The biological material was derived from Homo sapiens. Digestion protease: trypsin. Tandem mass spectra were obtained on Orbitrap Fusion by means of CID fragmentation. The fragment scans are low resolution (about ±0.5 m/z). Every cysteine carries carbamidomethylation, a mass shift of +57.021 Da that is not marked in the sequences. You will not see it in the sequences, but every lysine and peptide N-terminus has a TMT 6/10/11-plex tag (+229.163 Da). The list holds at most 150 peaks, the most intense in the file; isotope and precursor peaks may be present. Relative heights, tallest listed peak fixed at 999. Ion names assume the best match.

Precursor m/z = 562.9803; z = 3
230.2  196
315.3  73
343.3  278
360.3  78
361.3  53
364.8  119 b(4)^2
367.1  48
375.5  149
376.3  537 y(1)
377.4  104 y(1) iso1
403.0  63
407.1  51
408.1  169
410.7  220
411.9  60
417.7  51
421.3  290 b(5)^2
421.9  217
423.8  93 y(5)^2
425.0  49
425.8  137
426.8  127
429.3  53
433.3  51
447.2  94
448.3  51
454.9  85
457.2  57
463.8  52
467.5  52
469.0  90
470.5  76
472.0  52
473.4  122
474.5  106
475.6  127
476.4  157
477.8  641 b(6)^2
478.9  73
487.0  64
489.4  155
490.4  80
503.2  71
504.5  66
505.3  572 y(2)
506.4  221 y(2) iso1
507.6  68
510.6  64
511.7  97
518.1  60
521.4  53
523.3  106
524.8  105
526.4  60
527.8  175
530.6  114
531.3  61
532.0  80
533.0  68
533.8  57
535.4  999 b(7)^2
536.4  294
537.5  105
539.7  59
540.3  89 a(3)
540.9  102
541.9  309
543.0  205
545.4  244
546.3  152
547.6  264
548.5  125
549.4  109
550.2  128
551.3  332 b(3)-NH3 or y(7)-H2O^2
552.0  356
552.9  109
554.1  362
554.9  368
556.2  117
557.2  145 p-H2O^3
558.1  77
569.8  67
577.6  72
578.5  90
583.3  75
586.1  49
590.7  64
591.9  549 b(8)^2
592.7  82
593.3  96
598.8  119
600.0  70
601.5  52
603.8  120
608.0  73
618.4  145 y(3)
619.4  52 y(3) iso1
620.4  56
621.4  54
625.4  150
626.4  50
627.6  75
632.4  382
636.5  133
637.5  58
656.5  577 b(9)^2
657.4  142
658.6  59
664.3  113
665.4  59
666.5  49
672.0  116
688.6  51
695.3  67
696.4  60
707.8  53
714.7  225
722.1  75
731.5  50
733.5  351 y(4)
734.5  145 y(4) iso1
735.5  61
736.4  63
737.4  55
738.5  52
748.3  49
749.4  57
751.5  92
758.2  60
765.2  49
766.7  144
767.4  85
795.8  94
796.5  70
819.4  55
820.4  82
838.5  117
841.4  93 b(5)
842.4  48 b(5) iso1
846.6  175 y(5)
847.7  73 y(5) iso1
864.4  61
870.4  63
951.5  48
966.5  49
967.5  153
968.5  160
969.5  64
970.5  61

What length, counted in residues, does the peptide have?
Its length is 10 residues.

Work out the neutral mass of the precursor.
The calculation (m/z − 1.00728) × 3 returns 1685.919 Da.

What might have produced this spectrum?
HSNCIIDLEK
Confidence in the match: 0.99
Alternatives: none found

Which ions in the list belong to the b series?
b4, b5, b6, b7, b8 and b9.

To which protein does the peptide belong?
NACHT, LRR and PYD domains-containing protein 1 (NLRP1, Q9C000), residues 646 to 655.